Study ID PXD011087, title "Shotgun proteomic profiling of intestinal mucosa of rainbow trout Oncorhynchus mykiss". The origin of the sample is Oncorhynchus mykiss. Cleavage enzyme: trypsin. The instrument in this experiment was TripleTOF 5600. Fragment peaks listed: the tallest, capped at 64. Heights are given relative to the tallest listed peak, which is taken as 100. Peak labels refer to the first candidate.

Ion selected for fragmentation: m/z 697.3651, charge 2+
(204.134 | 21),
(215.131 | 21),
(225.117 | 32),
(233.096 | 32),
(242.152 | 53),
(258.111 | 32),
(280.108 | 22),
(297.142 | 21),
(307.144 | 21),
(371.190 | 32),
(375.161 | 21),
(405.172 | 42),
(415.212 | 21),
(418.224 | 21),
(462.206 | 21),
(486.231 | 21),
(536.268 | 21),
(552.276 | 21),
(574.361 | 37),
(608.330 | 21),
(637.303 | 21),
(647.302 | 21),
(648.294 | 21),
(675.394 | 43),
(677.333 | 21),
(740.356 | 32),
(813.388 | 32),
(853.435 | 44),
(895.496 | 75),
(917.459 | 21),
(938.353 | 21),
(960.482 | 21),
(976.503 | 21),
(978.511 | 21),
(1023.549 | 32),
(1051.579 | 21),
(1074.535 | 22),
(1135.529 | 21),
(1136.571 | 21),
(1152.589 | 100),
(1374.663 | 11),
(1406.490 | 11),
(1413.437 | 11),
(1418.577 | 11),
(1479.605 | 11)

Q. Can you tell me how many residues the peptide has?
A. 13 amino acid residues.

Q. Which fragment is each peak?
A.
- 204.134: y2
- 574.361: y6
- 675.394: y7
- 895.496: y9
- 1023.549: y10
- 1152.589: y11
- 242.152: b2
- 371.190: b3

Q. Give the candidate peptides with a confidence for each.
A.
1. LQEQGYTTGLVGK, 99%